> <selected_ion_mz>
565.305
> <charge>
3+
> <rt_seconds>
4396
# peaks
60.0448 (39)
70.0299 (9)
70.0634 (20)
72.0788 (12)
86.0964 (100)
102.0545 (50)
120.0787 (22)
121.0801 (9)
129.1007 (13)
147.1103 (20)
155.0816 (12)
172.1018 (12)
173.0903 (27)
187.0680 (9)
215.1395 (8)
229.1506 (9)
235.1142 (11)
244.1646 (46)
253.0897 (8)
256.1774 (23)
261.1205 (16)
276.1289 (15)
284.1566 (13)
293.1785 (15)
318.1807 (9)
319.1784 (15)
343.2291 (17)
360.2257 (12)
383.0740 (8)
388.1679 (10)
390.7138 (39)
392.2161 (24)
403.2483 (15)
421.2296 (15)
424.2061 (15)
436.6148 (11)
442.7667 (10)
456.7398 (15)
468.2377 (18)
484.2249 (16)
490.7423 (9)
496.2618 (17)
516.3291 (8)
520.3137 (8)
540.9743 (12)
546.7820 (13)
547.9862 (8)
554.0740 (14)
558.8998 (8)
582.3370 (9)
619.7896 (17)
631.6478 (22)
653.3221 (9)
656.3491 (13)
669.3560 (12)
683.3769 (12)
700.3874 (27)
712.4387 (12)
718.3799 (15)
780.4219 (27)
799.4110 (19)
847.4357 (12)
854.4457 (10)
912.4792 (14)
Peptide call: RVFISDEFDELVPK
Confidence in the match: 0.90
Close rivals: nothing close
Modified residues: none | Chemical formula: C78H120N18O24 | Theoretical neutral mass: 1692.8723 Da | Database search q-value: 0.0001 | Protein: Endoplasmin homolog (L484_021880, W9SBY5) | Precursor neutral mass: 1692.893 Da
Labelled peaks:
86.0964: imm. L/I
102.0545: imm. E
244.1646: y2
60.0448: imm. S
700.3874: y6
256.1774: b2
120.0787: b2-NH3++
70.0634: imm. P
147.1103: y1
619.7896: b10++
343.2291: y3
403.2483: b3
718.3799: b6
293.1785: y5++
129.1007: y1-H2O
360.2257: int. VFI
847.4357: b7
72.0788: imm. V
516.3291: b4

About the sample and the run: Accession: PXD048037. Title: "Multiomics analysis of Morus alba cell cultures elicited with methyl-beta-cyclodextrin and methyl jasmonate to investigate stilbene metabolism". The sample under study is from Morus alba. Sample details: material: suspension culture cells; extract: total protein, phenol extraction, tryptic digest. Enzyme used for proteolysis: trypsin. The mass spectrometer used was 6550 iFunnel Q-TOF LC/MS, with CID as the fragmentation method.